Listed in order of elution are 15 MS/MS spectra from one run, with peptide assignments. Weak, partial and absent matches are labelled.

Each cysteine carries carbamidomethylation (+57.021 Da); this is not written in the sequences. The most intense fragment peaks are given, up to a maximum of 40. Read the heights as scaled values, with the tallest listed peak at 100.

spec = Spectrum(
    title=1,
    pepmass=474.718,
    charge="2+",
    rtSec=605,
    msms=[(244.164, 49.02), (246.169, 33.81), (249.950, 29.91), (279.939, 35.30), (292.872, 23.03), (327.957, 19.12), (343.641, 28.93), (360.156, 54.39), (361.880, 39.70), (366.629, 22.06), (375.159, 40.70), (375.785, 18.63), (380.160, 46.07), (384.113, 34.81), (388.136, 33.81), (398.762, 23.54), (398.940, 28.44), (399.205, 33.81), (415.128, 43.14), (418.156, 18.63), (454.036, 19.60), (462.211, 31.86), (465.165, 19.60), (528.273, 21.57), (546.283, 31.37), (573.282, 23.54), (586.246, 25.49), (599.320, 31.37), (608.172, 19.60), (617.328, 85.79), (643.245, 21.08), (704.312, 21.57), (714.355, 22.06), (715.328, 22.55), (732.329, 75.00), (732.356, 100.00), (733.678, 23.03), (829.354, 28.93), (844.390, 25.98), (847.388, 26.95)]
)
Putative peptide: TDN(deam)ASNTPK, probability 99%
Explained peaks: y2 at 244.16, y5-18 at 528.27, y5 at 546.28, y6-18 at 599.32, y6 at 617.33, y7-18 at 714.36, y7-17 at 715.33, y7 at 732.36, y8-18 at 829.35, y8 at 847.39

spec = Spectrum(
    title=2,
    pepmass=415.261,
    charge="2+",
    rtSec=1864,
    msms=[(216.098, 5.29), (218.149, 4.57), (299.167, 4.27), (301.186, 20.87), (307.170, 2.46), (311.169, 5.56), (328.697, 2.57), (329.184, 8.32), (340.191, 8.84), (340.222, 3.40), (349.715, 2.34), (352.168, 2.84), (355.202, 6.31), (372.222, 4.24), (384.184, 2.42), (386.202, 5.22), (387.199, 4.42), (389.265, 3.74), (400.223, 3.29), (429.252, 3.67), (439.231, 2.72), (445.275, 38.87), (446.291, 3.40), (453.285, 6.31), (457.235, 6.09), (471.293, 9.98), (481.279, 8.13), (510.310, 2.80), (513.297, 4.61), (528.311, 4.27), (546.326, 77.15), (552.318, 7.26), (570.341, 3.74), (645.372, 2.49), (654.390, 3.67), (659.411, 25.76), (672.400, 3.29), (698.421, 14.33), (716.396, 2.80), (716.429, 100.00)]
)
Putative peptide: LGLTGGLAK, probability 99%
Explained peaks: int(TGG) at 216.10, y2 at 218.15, int(GLTG) at 329.18, y8-18^2 at 349.72, y5 at 445.28, b6-18 at 481.28, y6-18 at 528.31, y6 at 546.33, y7 at 659.41, y8-18 at 698.42, y8 at 716.43

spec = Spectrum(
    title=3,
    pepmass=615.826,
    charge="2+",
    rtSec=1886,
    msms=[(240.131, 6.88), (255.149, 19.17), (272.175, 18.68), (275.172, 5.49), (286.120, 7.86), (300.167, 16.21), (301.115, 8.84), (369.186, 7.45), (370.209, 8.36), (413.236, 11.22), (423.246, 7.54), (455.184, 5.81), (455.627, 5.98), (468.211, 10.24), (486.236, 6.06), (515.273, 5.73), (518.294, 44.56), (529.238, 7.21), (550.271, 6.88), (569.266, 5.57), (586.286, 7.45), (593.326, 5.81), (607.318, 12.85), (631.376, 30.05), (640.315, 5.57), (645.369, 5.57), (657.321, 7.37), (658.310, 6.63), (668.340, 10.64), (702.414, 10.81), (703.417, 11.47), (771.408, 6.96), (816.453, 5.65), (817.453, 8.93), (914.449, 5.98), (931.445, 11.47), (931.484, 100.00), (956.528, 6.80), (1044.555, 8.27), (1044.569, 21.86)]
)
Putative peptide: WLN(deam)NAIATAQK, probability 60%; WLNN(deam)AIATAQK, probability 40%
Explained peaks (first sequence): a2 at 272.18, y2 at 275.17, b2 at 300.17, int(N(deam)NA) at 301.12, int(NAIA) at 370.21, y5 at 518.29, b4 at 529.24, precursor-17^2 at 607.32, y6 at 631.38, y7 at 702.41, y8 at 816.45, y9-17 at 914.45, y9 at 931.48, y10 at 1044.57

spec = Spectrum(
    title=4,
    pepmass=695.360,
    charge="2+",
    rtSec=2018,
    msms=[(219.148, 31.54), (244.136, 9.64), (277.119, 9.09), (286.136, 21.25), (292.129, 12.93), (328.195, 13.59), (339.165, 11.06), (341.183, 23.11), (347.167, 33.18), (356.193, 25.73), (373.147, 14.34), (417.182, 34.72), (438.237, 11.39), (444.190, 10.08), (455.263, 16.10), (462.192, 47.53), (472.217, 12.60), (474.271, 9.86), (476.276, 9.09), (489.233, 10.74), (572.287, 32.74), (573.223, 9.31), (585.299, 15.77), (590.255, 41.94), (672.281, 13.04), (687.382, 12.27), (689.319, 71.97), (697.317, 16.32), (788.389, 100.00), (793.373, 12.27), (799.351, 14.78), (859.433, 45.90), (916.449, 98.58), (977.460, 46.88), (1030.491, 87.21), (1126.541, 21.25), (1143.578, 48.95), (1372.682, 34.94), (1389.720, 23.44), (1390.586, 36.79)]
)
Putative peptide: FVLNGAVVQN(deam)GDR, probability 98%
Explained peaks: a2 at 219.15, y3 at 347.17, int(LNGA) at 356.19, y4-18 at 444.19, y4 at 462.19, b4 at 474.27, y11^2 at 572.29, y5-17 at 573.22, b6-17 at 585.30, y5 at 590.26, y6 at 689.32, y7 at 788.39, y8 at 859.43, y9 at 916.45, y10 at 1030.49, y11-17 at 1126.54, y11 at 1143.58, precursor at 1389.72

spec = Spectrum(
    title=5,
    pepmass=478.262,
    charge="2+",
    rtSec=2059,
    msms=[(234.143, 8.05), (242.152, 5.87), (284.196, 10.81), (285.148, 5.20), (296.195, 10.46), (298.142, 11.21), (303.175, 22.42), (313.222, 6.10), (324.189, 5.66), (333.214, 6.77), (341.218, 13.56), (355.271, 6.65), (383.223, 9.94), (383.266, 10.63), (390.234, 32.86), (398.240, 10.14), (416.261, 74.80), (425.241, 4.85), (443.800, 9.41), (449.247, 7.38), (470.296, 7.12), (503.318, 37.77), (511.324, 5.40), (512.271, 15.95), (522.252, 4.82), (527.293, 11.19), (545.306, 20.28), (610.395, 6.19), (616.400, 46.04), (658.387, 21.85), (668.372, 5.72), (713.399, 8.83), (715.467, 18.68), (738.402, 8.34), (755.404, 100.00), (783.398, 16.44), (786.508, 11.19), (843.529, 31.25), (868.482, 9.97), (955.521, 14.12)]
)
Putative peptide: SLD(-h2o)LELAGR, probability 90%
Explained peaks: int(LAG) at 242.15, b3 at 298.14, y3 at 303.18, int(LD(-h2o)L) at 324.19, y4 at 416.26, b5-18 at 522.25, y5-18 at 527.29, y5 at 545.31, y6 at 658.39, y7 at 755.40, y8 at 868.48, precursor at 955.52

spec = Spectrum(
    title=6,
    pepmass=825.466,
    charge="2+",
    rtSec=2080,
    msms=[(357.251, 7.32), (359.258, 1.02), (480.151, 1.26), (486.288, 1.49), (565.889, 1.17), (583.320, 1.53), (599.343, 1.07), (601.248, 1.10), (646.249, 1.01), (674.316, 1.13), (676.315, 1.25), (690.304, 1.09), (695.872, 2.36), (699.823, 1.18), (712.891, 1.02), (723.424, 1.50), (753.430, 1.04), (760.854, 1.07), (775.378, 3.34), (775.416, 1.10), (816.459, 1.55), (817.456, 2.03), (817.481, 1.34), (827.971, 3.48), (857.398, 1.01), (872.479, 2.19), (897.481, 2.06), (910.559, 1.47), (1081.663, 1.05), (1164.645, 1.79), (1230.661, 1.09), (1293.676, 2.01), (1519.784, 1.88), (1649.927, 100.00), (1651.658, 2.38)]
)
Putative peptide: LLNDN(deam)GLRPAVEPLK, probability 30%; LLN(deam)DNGLRPAVEPLK, probability 10%
Explained peaks (first sequence): y3 at 357.25, y4 at 486.29, b13^2 at 695.87, precursor-18^2 at 816.46, b8 at 897.48, b11 at 1164.65, b12 at 1293.68, precursor at 1649.93

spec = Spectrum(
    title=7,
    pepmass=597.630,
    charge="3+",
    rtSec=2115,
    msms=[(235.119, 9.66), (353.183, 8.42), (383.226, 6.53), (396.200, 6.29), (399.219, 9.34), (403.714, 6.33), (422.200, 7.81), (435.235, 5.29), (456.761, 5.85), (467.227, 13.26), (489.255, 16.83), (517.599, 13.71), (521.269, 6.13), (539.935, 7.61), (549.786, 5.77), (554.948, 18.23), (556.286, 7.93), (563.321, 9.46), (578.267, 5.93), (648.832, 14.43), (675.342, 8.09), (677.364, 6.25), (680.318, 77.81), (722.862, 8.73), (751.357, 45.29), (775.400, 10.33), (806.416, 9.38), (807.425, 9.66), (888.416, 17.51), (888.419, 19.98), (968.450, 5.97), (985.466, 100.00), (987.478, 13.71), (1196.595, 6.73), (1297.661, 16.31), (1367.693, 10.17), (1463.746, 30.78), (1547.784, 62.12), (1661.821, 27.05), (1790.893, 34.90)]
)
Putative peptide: GWT(-h2o)PATPIPHAPNYMR, probability 75%
Explained peaks: y3^2 at 235.12, int(T(-h2o)PAT) at 353.18, y9^2 at 549.79, b11^2 at 556.29, b6-18 at 578.27, y11^2 at 648.83, y12-18^2 at 675.34, y5 at 680.32, y6 at 751.36, b8 at 806.42, b8 13C at 807.43, y7 at 888.42, y8-17 at 968.45, y8 at 985.47, y12 at 1367.69, y14 at 1547.78, precursor at 1790.89

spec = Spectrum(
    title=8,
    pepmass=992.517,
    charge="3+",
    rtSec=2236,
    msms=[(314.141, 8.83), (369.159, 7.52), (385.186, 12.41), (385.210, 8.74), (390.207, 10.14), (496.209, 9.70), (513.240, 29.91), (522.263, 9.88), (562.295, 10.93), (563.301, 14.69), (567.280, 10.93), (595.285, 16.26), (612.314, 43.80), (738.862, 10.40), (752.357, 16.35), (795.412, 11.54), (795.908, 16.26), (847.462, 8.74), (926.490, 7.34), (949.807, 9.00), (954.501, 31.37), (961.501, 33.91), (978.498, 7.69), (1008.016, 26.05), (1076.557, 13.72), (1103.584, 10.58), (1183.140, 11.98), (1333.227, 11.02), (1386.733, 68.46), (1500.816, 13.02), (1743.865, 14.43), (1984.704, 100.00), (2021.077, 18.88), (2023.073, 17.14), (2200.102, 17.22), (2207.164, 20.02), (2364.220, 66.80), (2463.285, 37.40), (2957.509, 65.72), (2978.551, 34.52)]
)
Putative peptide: AQNAQVSAGQIGGT(-h2o)PNLPGTGLNATITAQSR, probability 35%
Explained peaks: b3 at 314.14, b4 at 385.19, y3 at 390.21, b5-17 at 496.21, b5 at 513.24, y5 at 562.30, b6-17 at 595.29, b6 at 612.31, b8-18 at 752.36, y8 at 847.46, y20^2 at 954.50, y9 at 961.50, y23^2 at 1103.58, y14 at 1386.73, b19 at 1743.87, y21 at 2021.08, b24 at 2200.10, y25 at 2364.22, y26 at 2463.29

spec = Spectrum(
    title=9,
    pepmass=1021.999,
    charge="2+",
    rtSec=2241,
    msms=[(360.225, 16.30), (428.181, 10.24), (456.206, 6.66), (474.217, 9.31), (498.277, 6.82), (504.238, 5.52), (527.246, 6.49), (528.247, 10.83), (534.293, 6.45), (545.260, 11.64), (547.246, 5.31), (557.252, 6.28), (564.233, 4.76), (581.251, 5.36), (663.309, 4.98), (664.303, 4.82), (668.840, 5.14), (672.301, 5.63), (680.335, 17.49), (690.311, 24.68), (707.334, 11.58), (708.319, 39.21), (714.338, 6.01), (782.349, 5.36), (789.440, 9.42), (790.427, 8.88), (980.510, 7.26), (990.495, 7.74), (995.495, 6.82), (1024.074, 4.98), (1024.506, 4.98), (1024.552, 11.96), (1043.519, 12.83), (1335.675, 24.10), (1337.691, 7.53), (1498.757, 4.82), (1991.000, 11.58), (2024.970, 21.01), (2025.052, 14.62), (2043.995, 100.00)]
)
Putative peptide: VTGTN(deam)AYPTFSNPANFNVK, probability 85%
Explained peaks: y3 at 360.23, b5-18 at 456.21, b5 at 474.22, b6-18 at 527.25, b6 at 545.26, b7-18 at 690.31, b7 at 708.32, y7 at 789.44, y9 at 990.50, y12 at 1335.68, y13 at 1498.76

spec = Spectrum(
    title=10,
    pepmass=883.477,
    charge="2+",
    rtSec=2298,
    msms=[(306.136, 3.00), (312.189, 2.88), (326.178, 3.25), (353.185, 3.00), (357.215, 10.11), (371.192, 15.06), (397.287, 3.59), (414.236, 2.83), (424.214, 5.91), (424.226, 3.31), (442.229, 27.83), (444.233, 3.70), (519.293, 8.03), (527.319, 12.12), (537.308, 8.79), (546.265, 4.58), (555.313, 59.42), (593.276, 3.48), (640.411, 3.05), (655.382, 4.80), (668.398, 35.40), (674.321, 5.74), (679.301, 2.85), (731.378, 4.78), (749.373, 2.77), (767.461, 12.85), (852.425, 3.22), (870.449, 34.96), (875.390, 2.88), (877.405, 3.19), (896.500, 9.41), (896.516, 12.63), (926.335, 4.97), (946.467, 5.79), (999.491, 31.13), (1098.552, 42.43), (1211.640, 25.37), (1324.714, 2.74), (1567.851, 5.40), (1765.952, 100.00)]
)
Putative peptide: PTTAAIIVEPVQGEGGAR, probability 99%
Explained peaks: b4-18 at 353.19, int(TAAI) at 357.22, b4 at 371.19, a5 at 414.24, b5-18 at 424.21, b5 at 442.23, a6 at 527.32, b6-18 at 537.31, y6 at 546.27, b6 at 555.31, b7 at 668.40, y7 at 674.32, b8 at 767.46, y9-18 at 852.43, y9 at 870.45, b9 at 896.52, y10 at 999.49, y11 at 1098.55, y12 at 1211.64, y13 at 1324.71, y16 at 1567.85, precursor at 1765.95

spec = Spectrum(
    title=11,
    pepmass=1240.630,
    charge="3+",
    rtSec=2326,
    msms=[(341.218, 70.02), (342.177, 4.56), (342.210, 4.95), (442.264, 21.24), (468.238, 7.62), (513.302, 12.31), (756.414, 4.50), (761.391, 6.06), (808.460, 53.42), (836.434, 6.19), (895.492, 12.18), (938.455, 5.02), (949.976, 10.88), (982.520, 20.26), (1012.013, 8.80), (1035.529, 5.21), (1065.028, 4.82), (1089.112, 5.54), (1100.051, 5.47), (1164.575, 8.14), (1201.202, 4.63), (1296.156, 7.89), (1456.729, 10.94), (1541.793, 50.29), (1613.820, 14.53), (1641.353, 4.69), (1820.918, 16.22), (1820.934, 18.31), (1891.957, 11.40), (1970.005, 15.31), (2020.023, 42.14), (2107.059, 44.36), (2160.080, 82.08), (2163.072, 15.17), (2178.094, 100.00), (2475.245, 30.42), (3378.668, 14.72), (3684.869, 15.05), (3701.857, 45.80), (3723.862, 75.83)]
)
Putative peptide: TLYSDQKPAQLFQASAAAQSAPTVDFSSPPTATPPK at M+1, probability 90%
Explained peaks: y3 at 341.22, int(AAAQ) at 342.18, y4 at 442.26, y5 at 513.30, y8 at 808.46, y9 at 895.49, y19^2 at 949.98, y10 at 982.52, y21-18^2 at 1012.01, y23^2 at 1100.05, y15 at 1541.79, b17 at 1820.92, b18 at 1891.96, y20 at 1970.01, b19 at 2020.02, b20 at 2107.06, b21-18 at 2160.08, b21 at 2178.09, b24 at 2475.25, b33 at 3378.67

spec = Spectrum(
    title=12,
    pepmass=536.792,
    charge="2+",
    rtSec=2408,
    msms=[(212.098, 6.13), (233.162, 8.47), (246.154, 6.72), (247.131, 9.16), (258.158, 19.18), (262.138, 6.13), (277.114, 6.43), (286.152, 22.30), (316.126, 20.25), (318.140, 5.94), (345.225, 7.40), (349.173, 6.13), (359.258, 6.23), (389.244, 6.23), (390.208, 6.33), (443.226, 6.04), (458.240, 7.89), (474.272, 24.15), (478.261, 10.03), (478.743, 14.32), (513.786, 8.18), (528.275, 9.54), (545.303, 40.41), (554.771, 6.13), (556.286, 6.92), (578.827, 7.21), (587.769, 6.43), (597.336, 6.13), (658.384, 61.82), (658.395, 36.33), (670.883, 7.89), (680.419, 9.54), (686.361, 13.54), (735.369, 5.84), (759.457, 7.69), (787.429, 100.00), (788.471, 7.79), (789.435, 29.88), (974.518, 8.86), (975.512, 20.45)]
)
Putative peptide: VWELADLAR, probability 99%
Explained peaks: y2 at 246.15, a2 at 258.16, b2 at 286.15, int(WE) at 316.13, y4 at 474.27, y8-18^2 at 478.26, y8-17^2 at 478.74, b4 at 528.28, y5 at 545.30, y6 at 658.38, y7 at 787.43

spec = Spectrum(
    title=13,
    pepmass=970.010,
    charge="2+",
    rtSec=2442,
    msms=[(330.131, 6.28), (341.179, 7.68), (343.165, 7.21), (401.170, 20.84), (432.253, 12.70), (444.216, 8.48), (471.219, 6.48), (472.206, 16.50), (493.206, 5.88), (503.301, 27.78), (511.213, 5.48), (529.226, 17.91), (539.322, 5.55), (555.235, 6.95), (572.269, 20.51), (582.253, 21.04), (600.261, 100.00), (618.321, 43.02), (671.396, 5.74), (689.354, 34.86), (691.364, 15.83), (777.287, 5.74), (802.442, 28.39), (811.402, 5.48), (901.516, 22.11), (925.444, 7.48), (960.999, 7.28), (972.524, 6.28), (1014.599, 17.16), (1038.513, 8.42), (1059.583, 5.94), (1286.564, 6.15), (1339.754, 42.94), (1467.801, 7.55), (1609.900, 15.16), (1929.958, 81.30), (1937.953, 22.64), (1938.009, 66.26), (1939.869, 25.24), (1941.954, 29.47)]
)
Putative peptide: AEEAAGAPLDIVIAN(deam)AGVTR, probability 99%
Explained peaks: b3 at 330.13, int(N(deam)AGV) at 343.17, b4 at 401.17, y4 at 432.25, b5 at 472.21, y5 at 503.30, b6-18 at 511.21, b6 at 529.23, a7 at 572.27, b7-18 at 582.25, b7 at 600.26, y6 at 618.32, y7 at 689.35, y8 at 802.44, y9 at 901.52, b10 at 925.44, precursor-18^2 at 961.00, y10 at 1014.60, b11 at 1038.51, y13 at 1339.75, y15 at 1467.80, y17 at 1609.90

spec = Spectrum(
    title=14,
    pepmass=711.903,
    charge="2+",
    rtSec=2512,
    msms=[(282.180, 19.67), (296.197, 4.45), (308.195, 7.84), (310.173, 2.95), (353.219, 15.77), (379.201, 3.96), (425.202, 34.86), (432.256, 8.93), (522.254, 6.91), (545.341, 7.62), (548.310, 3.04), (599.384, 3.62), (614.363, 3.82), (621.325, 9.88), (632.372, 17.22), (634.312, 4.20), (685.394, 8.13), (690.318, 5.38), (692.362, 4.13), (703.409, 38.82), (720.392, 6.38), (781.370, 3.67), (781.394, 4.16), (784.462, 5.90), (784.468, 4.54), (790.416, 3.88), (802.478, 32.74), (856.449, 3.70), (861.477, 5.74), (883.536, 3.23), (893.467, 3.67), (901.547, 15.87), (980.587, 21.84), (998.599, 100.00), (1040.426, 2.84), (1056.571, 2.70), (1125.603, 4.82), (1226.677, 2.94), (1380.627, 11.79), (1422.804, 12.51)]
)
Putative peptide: VDLD(-h2o)PVVASIGLSR, probability 60%; VD(-h2o)LDPVVASIGLSR, probability 30%
Explained peaks (first sequence): int(PVV) at 296.20, b3-18 at 310.17, b4 at 425.20, y4 at 432.26, b5 at 522.25, y5 at 545.34, y11^2 at 548.31, y6-18 at 614.36, b6 at 621.33, y6 at 632.37, y7-18 at 685.39, y7 at 703.41, b7 at 720.39, y8-18 at 784.47, y8 at 802.48, y9-18 at 883.54, y9 at 901.55, y10-18 at 980.59, y10 at 998.60

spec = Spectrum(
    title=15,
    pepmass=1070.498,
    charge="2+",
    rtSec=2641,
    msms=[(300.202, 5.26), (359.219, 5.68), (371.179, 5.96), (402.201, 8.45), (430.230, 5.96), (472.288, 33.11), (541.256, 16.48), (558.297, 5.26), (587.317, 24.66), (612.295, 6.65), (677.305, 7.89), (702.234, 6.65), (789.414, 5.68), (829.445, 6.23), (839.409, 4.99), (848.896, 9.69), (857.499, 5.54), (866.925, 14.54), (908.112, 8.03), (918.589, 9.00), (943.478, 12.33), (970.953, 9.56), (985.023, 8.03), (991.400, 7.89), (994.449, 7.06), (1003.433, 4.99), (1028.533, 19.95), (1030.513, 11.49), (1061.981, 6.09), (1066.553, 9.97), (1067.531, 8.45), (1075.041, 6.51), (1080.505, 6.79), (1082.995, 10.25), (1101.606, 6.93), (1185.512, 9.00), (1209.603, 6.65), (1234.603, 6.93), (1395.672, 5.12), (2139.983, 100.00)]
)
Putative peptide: TTGADLADYMASNLQ(deam)DPLSR, probability 85%
Explained peaks: y4 at 472.29, b6-18 at 541.26, y5 at 587.32, b7-18 at 612.30, y7 at 829.45, y15-17^2 at 839.41, y8 at 943.48, y9 at 1030.51, precursor-17^2 at 1061.98, y12 at 1395.67, precursor at 2139.98

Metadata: Material from Caulobacter vibrioides NA1000 was analysed. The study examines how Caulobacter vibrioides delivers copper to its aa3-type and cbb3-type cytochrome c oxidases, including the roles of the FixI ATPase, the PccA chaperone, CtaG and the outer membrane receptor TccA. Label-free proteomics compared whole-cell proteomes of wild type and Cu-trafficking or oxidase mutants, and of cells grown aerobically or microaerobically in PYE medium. Conditions of this sample: strain: NA1000; material: whole cells. Digestion: trypsin. The data come from timsTOF Pro.